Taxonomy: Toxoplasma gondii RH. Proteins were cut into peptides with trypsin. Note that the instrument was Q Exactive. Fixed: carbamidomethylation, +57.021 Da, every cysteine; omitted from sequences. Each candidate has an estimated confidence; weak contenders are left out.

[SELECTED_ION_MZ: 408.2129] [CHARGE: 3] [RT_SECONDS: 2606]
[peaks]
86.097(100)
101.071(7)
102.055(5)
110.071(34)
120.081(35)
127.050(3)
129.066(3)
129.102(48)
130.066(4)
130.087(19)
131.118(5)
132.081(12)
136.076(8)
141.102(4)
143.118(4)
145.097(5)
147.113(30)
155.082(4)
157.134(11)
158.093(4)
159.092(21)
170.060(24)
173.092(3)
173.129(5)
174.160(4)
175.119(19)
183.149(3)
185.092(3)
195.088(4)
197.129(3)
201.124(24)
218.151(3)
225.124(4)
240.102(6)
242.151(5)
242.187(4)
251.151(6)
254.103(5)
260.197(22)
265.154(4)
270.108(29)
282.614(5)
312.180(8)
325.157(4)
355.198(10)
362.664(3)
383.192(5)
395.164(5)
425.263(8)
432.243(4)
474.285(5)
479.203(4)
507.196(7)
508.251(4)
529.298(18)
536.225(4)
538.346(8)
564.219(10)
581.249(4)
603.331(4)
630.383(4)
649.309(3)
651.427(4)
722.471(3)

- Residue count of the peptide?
  A total of 11 residues.

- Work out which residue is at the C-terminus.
  Lysine [K].

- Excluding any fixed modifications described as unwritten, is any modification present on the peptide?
  Negative.

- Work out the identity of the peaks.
  86.097	imm(L/I)
102.055	imm(E)
110.071	imm(H)
129.102	y1-H2O
130.087	y1-NH3
147.113	y1
159.092	imm(W)
242.187	y2-H2O
260.197	y2
265.154	y5²⁺
270.108	int. PGD
383.192	int. IPGD
432.243	y4
529.298	y5
581.249	b5

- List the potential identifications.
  {"WAEHGIPGDIK": "near certain"}

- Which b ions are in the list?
  b5.